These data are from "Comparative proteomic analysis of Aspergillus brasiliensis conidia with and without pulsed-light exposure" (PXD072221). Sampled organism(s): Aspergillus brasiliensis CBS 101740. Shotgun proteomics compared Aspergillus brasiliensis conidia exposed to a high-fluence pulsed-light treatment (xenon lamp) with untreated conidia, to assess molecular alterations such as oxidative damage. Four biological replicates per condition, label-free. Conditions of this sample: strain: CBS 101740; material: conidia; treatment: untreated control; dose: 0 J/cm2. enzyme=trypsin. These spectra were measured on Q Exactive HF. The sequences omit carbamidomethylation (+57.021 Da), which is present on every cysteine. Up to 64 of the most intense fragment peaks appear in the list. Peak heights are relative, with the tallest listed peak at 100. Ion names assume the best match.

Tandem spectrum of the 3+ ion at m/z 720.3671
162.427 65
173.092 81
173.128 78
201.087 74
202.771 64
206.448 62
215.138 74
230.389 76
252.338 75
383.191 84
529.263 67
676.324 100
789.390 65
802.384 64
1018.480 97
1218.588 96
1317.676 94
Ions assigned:
a2	173.092
b2	201.087
b4-H2O	383.191
y5	676.324
y8	1018.480
y10	1218.588
y11	1317.676
Leading candidate: EALSEIAQVSLDNLEDWVK
Chance of being right: 90%
Error: +0.0 ppm
Share of listed intensity explained: 48%
Organism: Aspergillus brasiliensis
Measured neutral mass: 2158.079 Da
Order not fixed by the main ion series: E1-A2, L3-Q8, S10-L11, D12-L14, E15-K19